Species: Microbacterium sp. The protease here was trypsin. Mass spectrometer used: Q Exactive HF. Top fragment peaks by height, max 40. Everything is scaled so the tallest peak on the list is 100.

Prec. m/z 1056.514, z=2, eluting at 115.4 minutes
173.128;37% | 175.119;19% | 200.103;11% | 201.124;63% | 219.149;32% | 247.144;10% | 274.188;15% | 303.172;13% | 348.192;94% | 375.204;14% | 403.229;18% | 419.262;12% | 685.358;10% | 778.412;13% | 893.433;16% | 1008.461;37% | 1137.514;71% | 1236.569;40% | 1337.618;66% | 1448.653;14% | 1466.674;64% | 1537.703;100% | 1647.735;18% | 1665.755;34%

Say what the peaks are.
m/z 175.119: y1 +R
m/z 274.188: y2 +V
m/z 403.229: y3 +E
m/z 778.412: y6 +FLD
m/z 893.433: y7 +D
m/z 1008.461: y8 +D
m/z 1137.514: y9 +E
m/z 1236.569: y10 +V
m/z 1337.618: y11 +T
m/z 1466.674: y12 +E
m/z 1537.703: y13 +A
m/z 1665.755: y14 +Q
m/z 201.124: b2 +SI
m/z 348.192: b3 +F
m/z 1448.653: y12-18
m/z 1647.735: y14-18
m/z 173.128: a2
m/z 200.103: internal QA
m/z 219.149: internal FV-28
m/z 247.144: internal FV
m/z 375.204: internal FVQ

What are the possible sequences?
  SIFVQAETVEDDFLDEVR (99%)

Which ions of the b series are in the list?
b2 and b3.

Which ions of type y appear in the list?
y1, y2, y3, y6, y7, y8, y9, y10, y11, y12, y13 and y14.

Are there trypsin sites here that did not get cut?
Missed sites: 0.

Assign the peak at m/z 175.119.
m/z 175.119 corresponds to y1, i.e. the last residue (R), charge 1+.